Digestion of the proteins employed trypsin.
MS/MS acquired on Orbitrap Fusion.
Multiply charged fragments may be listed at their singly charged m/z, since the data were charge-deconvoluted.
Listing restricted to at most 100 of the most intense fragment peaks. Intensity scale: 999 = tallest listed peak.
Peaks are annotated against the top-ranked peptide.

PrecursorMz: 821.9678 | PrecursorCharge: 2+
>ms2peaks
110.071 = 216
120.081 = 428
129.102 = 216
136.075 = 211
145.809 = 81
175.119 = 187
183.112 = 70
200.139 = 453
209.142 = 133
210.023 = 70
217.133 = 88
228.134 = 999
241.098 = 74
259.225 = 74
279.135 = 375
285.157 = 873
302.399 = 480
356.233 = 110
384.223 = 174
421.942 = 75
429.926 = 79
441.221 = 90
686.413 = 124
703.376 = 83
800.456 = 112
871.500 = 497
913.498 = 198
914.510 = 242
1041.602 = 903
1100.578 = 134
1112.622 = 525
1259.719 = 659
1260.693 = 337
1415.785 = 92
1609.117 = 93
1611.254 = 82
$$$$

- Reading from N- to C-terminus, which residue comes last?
  R (arginine).

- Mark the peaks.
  {"120.081": "F immonium", "175.119": "y1", "200.139": "a2", "228.134": "b2", "285.157": "b3", "384.223": "b4", "686.413": "y6", "800.456": "y7", "871.500": "y8", "1041.602": "y10", "1112.622": "y11", "1259.719": "y12", "1415.785": "y14"}

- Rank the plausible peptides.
  NLGVFAGLANPLTVTR (0.99)

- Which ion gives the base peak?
  That peak, m/z 228.134, is b2: the first 2 residues (NL), charge 1+.

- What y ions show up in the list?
  y1, y6, y7, y8, y10, y11, y12 and y14.

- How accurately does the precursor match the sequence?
  The computed m/z is 821.9674; the error is therefore +0.5 ppm.

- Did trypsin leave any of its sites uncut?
  None.